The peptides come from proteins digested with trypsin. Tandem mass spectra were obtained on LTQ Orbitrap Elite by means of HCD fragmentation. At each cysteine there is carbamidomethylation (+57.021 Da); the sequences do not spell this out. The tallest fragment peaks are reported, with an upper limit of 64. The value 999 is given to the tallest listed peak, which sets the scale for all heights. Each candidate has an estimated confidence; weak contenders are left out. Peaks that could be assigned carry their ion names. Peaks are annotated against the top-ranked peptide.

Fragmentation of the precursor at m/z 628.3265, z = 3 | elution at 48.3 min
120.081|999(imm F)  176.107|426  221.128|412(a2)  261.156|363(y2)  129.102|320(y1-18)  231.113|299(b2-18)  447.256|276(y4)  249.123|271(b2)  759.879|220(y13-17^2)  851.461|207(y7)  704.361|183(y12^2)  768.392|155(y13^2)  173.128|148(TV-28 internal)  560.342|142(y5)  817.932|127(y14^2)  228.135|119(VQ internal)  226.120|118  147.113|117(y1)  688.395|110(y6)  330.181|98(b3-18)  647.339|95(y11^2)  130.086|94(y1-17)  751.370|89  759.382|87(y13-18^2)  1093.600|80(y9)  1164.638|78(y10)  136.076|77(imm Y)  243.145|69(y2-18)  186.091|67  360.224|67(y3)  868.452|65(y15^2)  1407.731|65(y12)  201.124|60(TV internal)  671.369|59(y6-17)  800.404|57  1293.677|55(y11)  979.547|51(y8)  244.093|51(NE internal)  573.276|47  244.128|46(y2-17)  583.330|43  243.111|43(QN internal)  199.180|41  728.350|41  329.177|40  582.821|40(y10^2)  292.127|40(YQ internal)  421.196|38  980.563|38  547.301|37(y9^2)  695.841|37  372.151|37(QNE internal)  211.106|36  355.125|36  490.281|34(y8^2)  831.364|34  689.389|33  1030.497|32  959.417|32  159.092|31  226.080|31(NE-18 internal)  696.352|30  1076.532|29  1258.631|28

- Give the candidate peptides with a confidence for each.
  1. FTVQNEANKYQISVNK, secure

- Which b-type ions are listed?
  b2.

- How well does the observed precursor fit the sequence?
  -0.4 ppm, based on a calculated m/z of 628.3268.

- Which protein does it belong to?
  Fibrinogen beta chain (FGB, P02675), residues 359 to 374.

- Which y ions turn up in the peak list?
  y1, y2, y3, y4, y5, y6, y7, y8, y9, y10, y11, y12, y13, y14 and y15.